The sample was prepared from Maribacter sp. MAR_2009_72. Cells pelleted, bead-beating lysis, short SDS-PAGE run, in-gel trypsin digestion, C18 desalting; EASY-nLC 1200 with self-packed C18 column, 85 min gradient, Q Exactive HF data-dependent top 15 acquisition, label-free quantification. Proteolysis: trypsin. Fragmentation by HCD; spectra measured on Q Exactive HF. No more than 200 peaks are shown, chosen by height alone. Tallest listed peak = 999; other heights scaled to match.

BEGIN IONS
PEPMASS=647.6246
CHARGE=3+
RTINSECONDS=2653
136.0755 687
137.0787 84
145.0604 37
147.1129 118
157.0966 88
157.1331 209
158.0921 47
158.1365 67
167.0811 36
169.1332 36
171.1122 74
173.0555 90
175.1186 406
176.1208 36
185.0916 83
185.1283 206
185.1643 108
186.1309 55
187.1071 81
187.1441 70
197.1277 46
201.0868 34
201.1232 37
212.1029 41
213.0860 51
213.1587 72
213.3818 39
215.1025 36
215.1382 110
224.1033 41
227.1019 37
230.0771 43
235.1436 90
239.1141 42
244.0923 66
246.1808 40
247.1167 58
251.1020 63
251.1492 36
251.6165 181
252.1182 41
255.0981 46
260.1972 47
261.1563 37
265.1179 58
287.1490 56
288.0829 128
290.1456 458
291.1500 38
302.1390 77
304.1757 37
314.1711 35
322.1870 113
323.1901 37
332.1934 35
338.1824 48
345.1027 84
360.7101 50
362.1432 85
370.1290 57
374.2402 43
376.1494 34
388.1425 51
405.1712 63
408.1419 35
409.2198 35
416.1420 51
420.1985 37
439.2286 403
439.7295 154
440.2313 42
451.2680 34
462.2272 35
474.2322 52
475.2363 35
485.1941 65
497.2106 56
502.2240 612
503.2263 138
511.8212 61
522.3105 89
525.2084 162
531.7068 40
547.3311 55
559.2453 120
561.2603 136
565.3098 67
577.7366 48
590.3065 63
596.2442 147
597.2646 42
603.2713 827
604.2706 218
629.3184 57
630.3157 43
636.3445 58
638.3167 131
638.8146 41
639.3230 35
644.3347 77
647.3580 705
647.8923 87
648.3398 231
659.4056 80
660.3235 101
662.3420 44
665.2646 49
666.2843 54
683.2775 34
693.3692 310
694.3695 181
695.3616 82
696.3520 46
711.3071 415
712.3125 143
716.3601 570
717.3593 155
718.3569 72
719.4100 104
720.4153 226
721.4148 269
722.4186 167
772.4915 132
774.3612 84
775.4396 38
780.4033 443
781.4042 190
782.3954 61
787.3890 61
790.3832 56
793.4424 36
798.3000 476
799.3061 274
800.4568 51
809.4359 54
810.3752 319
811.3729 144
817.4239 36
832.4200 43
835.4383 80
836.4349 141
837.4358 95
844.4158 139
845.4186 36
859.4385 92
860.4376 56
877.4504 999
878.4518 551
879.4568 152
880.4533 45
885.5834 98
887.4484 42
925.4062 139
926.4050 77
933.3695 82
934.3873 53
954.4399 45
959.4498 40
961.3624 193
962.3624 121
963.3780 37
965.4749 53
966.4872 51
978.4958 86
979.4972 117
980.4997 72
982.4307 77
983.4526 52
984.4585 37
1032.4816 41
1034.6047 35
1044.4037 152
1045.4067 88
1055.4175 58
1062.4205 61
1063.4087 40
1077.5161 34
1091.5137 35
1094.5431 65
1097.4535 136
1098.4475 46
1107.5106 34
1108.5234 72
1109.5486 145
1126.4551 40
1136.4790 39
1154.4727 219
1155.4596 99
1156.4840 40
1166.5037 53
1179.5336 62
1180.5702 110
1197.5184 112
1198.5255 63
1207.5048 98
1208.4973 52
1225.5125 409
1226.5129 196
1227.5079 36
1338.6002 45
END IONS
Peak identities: 136.0755 imm Y, 137.0787 imm Y isotope, 158.0921 y_1-17, 175.1186 y_1, 176.1208 y_1 isotope, 230.0771 internal GDG, 244.0923 internal DGA, 251.6165 y_4(2+), 252.1182 y_4(2+) isotope, 287.1490 b_2-17, 288.0829 internal N[Deamidated]GD, 290.1456 y_2, 291.1500 y_2 isotope, 302.1390 y_5(2+), 304.1757 b_2, 345.1027 internal N[Deamidated]GDG, 388.1425 y_3-17, 405.1712 y_3, 408.1419 internal YED, 485.1941 y_4-17, 502.2240 y_4, 503.2263 y_4 isotope, 577.7366 b_10(2+), 603.2713 y_5, 604.2706 y_5 isotope, 711.3071 b_5, 712.3125 b_5 isotope, 716.3601 y_6, 717.3593 y_6 isotope, 718.3569 y_6 2nd isotope, 787.3890 y_7, 810.3752 b_6, 811.3729 b_6 isotope, 844.4158 y_8, 845.4186 y_8 isotope, 925.4062 b_7, 926.4050 b_7 isotope, 959.4498 y_9, 982.4307 b_8, 1097.4535 b_9, 1098.4475 b_9 isotope, 1154.4727 b_10, 1197.5184 a_11, 1198.5255 a_11 isotope, 1207.5048 b_11-18, 1225.5125 b_11, 1226.5129 b_11 isotope, 1227.5079 b_11 2nd isotope, 1338.6002 b_12
Best candidate: FRYEDVN[Deamidated]GDGAITPDDR
Certainty: 99%
Formula: C82H121N23O32
Precursor mass error: -1.5 ppm
Intensity explained: 36%
Backbone bonds with an ion: 13 of 16